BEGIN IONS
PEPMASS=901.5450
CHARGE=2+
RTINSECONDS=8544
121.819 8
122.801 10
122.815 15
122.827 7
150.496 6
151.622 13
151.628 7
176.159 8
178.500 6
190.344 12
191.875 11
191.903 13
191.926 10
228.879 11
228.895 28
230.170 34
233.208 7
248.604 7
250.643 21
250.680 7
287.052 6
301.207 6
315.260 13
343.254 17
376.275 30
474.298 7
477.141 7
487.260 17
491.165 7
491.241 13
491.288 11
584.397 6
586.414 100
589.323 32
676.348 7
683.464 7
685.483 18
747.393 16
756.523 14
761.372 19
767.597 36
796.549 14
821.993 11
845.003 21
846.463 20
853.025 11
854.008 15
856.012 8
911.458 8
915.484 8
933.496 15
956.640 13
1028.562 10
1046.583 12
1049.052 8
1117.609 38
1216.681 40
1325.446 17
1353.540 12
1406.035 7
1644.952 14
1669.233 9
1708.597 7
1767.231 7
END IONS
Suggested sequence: (tmt)-IMDSAVSLAVPLK(tmt) [firm]
Elemental formula: C76[13C]8H146N16[15N]2O22S; Precursor mass error: -1.9 ppm; Intensity explained: 47%; Protein's organism: Lacticaseibacillus rhamnosus; Neutral mass: 1801.075 Da; Order not shown by the fragments: P11-L12
Interpreted peaks: 376.275 (y1); 586.414 (y3); 685.483 (y4); 756.523 (y5); 956.640 (y7); 343.254 (b1); 474.298 (b2); 589.323 (b3); 676.348 (b4); 747.393 (b5); 846.463 (b6); 933.496 (b7); 1046.583 (b8); 1117.609 (b9); 1216.681 (b10); 915.484 (b7-H2O); 1028.562 (b8-H2O); 315.260 (a1); 230.170 (tag ion)

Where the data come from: Sampled organism(s): Lacticaseibacillus rhamnosus. Sample details: strain: BS-Pro-8 (KCTC 15876BP); material: bacterial vesicles (extracellular vesicles and cell-derived vesicles, pooled); method: TMT 6-plex, nano-LC C18, Orbitrap Exploris 480; tmt channels: extracellular vesicles and cell-derived vesicles. enzyme=trypsin. Fragmented by HCD.